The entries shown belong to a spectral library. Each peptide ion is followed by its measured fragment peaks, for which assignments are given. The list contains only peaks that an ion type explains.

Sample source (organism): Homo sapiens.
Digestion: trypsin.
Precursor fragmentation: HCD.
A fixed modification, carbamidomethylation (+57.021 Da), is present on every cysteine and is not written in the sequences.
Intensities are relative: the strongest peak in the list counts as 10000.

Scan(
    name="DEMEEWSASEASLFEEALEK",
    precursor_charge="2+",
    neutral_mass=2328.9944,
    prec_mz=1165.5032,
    x=[120.081, 129.102, 130.087, 147.113, 159.092, 217.081, 233.164, 241.082, 243.079, 245.077, 258.144, 259.093, 261.090, 261.159, 276.156, 316.130, 376.117, 389.237, 390.132, 460.276, 505.158, 589.320, 718.369, 865.427, 1065.542, 1136.588, 1352.663, 1423.690, 1510.717, 1511.710],
    RelativeIntensity=[1329, 1735, 720, 764, 764, 5122, 1174, 4209, 1392, 10000, 1719, 6250, 5518, 1007, 1555, 1794, 1722, 1610, 5557, 6655, 1799, 3853, 1676, 4827, 3660, 4194, 6807, 2209, 1841, 2047],
    ion=["Imm-F", "y1-H2O", "y1-NH3", "y1", "Imm-W", "a2", "LF-CO internal", "EE-H2O internal", "EM-H2O internal", "b2", "y2-H2O", "EE internal", "EM internal", "LF internal", "y2", "EW internal", "b3", "y3", "EME internal", "y4", "b4", "y5", "y6", "y7", "y9", "y10", "y12", "y13", "y14", "y14 M+1"]
)
Chance of being right: 99%

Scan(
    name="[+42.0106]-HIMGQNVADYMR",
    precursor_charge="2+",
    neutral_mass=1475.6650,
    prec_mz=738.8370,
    x=[101.072, 104.053, 110.072, 136.076, 152.082, 175.119, 180.077, 265.166, 275.150, 293.161, 406.191, 424.204, 469.223, 655.286, 729.834, 730.334, 754.353, 868.398, 1053.479, 1167.496, 1184.520, 1297.605],
    RelativeIntensity=[682, 427, 2034, 1924, 8882, 2006, 2137, 4817, 3203, 4639, 860, 796, 2947, 829, 950, 1329, 455, 1132, 3125, 388, 10000, 1547],
    ion=["Imm-Q", "Imm-M", "Imm-H", "Imm-Y", "a1", "y1", "b1", "a2", "b2-H2O", "b2", "b3-H2O", "b3", "y3", "y5", "precursor-H2O++", "precursor-NH3++", "y6", "y7", "y9", "y10-NH3", "y10", "y11"]
)
Chance of being right: 99%

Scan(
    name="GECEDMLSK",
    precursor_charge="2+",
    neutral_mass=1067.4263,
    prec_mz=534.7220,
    x=[84.045, 84.081, 86.097, 102.055, 129.102, 130.086, 133.043, 147.113, 159.076, 187.072, 216.134, 234.145, 262.085, 272.069, 290.081, 347.103, 347.230, 376.116, 405.107, 432.681, 441.689, 478.267, 591.175, 593.301, 704.326, 722.337, 882.369],
    RelativeIntensity=[1263, 1101, 2021, 1249, 1927, 1075, 5771, 2280, 10000, 5742, 809, 5239, 384, 812, 1078, 1050, 2350, 696, 2042, 1411, 4053, 2037, 313, 2590, 345, 3125, 4673],
    ion=["Imm-E-H2O", "Imm-K-NH3", "Imm-L/I", "Imm-E", "y1-H2O", "y1-NH3", "Imm-C(cam)", "y1", "a2", "b2", "y2-H2O", "y2", "EC-CO internal", "EC-H2O internal", "EC internal", "b3", "y3", "EDM internal", "CED internal", "y7-H2O++", "y7++", "y4", "b5", "y5", "y6-H2O", "y6", "y7"]
)
Chance of being right: 99%

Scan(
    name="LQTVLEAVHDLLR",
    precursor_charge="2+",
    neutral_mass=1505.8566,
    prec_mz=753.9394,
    x=[110.072, 173.129, 175.119, 183.112, 185.165, 199.180, 201.124, 213.160, 225.123, 227.175, 242.150, 325.188, 343.199, 401.287, 414.267, 424.255, 442.263, 516.313, 533.305, 633.362, 653.372, 688.385, 823.480, 952.523, 1065.603, 1164.664, 1265.716],
    RelativeIntensity=[4492, 2155, 2404, 770, 626, 1711, 2289, 1213, 2559, 1436, 9019, 4619, 3887, 2913, 602, 3167, 619, 2415, 765, 3252, 5107, 584, 5078, 8120, 10000, 3555, 8667],
    ion=["Imm-H", "TV-CO internal", "y1", "TV-H2O internal", "VL-CO internal", "LL-CO internal", "TV internal", "VL internal", "b2-NH3", "LL internal", "b2", "b3-H2O", "b3", "y3", "a4", "b4-H2O", "b4", "y4", "y9++", "y11++", "y5", "y12-H2O++", "y7", "y8", "y9", "y10", "y11"]
)
Chance of being right: 99%

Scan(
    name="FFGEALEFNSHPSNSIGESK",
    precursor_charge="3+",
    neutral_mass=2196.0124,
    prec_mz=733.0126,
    x=[185.129, 187.071, 201.087, 205.097, 216.134, 234.145, 243.134, 258.109, 267.149, 295.144, 314.171, 334.139, 352.166, 371.191, 405.176, 420.208, 528.257, 533.293, 620.321, 702.329, 757.844, 758.348, 766.851, 767.351, 821.393, 823.394, 858.912, 900.451, 918.453, 923.439, 942.944, 943.437, 951.945, 1025.482, 1025.981, 1055.512, 1142.545, 1256.582, 1386.633, 1403.659, 1532.692],
    RelativeIntensity=[282, 768, 285, 365, 392, 1792, 341, 1819, 10000, 2639, 297, 704, 1407, 279, 616, 1953, 417, 362, 587, 1459, 433, 561, 1555, 1869, 527, 2390, 2324, 651, 7241, 549, 810, 1161, 5127, 565, 1031, 1032, 981, 781, 341, 1104, 514],
    ion=["AL internal", "GE internal", "EA internal", "FG internal", "y2-H2O", "y2", "LE internal", "GEA internal", "y5++", "b2", "EAL internal", "FGE internal", "b3", "GEAL internal", "FGEA internal", "y4", "y10++", "y5", "y6", "y13++", "y14-H2O++", "y14-H2O++ M+1", "y14++", "y14++ M+1", "y8", "y15++", "y16++", "y9-H2O", "y9", "y17++", "y18-H2O++", "y18-NH3++", "y18++", "y19++", "y19++ M+1", "y10", "y11", "y12", "y13-NH3", "y13", "y14"]
)
Chance of being right: 99%